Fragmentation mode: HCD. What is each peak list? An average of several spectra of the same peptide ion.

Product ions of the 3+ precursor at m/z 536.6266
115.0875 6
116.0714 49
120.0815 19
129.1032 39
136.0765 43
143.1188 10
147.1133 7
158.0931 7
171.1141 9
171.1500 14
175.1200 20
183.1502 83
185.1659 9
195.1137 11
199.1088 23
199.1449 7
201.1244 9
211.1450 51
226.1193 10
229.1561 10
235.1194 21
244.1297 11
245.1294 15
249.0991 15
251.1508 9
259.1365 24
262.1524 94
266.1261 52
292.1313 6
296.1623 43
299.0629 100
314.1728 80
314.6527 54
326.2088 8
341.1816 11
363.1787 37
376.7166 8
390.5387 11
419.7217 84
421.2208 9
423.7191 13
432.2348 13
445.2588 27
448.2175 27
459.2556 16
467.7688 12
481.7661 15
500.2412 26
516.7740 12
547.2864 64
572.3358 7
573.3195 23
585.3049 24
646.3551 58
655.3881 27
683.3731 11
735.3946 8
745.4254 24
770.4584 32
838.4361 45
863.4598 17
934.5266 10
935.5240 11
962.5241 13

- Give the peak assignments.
  y(1) at 175.1200 | y(2) at 262.1524 | y(4) at 448.2175 | y(5) at 547.2864 | y(6) at 646.3551 | y(7) at 745.4254 | b(5) at 735.3946 | b(6) at 863.4598 | b(6)^2 at 432.2348 | b(7) at 962.5241 | b(7)^2 at 481.7661 | y(1)-NH3 at 158.0931 | b(6)-NH3^2 at 423.7191 | a(7) at 934.5266 | immonium F at 120.0815 | immonium Y at 136.0765 | a(7) 13C at 935.5240

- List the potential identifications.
  - KRPFY(+43.01)QVVVADSR (confidence 0.99)

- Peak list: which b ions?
  b5, b6 and b7.

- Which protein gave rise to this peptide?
  Small ribosomal subunit protein bS16 (rpsP, P0A7T3), residues 13 to 25.